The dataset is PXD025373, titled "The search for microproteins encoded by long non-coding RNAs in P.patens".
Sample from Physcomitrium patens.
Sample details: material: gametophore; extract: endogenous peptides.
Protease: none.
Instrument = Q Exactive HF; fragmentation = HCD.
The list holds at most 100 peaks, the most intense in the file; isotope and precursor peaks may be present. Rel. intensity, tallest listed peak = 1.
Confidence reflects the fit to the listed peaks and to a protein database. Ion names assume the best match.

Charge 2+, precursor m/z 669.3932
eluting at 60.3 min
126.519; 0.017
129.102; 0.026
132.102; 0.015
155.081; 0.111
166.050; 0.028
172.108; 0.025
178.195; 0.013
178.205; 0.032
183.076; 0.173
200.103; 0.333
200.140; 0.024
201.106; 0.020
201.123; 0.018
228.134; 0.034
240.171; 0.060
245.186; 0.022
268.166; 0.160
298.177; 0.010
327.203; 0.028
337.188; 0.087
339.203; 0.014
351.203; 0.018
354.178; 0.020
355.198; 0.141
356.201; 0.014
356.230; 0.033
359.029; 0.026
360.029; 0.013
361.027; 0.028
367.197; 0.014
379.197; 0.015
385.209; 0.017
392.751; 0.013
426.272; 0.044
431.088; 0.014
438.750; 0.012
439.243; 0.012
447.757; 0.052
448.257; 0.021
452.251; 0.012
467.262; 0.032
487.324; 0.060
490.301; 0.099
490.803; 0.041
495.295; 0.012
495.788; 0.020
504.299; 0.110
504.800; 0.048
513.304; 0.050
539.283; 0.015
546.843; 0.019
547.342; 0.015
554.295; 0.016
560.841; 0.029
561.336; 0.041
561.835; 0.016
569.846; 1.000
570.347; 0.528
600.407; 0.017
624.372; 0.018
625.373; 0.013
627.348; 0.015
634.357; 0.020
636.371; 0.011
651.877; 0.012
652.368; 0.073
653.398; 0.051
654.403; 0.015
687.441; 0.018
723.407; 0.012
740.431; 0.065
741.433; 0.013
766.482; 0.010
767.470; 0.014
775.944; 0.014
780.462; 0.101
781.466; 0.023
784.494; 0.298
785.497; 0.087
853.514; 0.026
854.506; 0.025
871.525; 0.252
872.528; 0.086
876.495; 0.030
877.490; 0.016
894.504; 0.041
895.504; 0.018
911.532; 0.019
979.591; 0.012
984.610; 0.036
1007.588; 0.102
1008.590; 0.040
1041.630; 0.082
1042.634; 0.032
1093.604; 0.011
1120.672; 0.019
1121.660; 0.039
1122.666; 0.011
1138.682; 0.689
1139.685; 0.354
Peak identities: y11++ at 569.85 | y11 at 1138.68 | y11++ M+1 at 570.35 | y11 M+1 at 1139.69 | b2 at 200.10 | y7 at 784.49 | y8 at 871.53 | b2-NH3 at 183.08 | int PGI at 268.17 | int PGIS at 355.20 | int PG at 155.08 | y7 M+1 at 785.50 | y8 M+1 at 872.53 | y10 at 1041.63 | y4 at 487.32 | int PSLKNL at 653.40 | int PSLK at 426.27 | y11-NH3++ at 561.34 | y11-NH3 at 1121.66 | y9 at 984.61 | int NL at 228.13 | int LKN at 356.23 | b5 at 467.26 | y10 M+1 at 1042.63 | y11-H2O++ at 560.84 | y8-H2O at 853.51 | a2 at 172.11 | y8-NH3 at 854.51 | int NL-CO at 200.14 | y2 at 245.19 | b2 M+1 at 201.11 | b4 at 354.18 | y11-H2O at 1120.67 | int IS at 201.12 | y6 at 687.44 | y5 at 600.41 | int ISPS at 385.21 | y11-NH3++ M+1 at 561.84 | b6 at 554.30 | int PGISPS at 539.28 | int PSLKNL M+1 at 654.40 | y1 at 132.10 | int PGIS M+1 at 356.20 | y7-NH3 at 767.47 | y7++ at 392.75 | int PGISP at 452.25 | b11 at 1093.60 | y11-NH3 M+1 at 1122.67 | int ISP at 298.18 | y7-H2O at 766.48
Proposed sequence: AQPGISPSLKNLL [0.99]
Modified residues: none; Molecular formula: C60H104N16O18; Calculated mass: 1336.7715 Da; Intensity explained: 76%; Cleavages seen: 10 of 12; Taxon: Physcomitrium patens; Observed mass: 1336.772 Da; Residues whose order the peaks leave open: A1-Q2, K10-N11